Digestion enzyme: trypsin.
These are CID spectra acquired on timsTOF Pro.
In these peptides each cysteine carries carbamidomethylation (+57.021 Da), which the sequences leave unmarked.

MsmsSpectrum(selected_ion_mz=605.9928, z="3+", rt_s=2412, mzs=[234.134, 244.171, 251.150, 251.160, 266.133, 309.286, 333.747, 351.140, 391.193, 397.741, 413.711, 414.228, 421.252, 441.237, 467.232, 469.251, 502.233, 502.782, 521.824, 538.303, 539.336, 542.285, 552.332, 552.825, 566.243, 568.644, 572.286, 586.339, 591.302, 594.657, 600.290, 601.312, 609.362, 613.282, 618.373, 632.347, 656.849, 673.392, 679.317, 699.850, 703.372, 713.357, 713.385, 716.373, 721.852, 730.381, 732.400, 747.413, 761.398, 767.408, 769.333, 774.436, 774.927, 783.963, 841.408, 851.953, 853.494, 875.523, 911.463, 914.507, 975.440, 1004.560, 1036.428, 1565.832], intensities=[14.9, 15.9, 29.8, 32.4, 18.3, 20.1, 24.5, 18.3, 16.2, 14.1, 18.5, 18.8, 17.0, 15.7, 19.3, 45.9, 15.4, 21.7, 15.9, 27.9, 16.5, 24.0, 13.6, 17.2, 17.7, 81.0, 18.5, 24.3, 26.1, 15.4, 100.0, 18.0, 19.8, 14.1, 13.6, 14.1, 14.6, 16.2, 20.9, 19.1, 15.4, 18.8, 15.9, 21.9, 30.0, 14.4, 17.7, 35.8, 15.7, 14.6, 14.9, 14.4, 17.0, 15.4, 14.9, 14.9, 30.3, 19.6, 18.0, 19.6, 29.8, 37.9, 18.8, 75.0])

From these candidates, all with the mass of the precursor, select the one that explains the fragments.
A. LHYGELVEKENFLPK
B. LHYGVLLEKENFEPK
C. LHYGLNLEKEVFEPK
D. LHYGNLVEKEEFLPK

A - LHYGELVEKENFLPK. Matched ions (b and y): 9 for A, 3 for B, 3 for C and 3 for D.

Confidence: 99%
Assignments:
- y2+, 244.17
- y5+, 618.37
- y6+, 747.41
- y7+, 875.52
- y8+, 1004.56
- y8++, 502.78
- y11++, 673.39
- y13+, 1565.83
- y14++, 851.95
- b2+, 251.15
- b5+, 600.29
- b6+, 713.36
- b11++, 656.85
- y6-NH3+, 730.38
- b10-NH3++, 591.30
- b12-NH3++, 721.85
- a5+, 572.29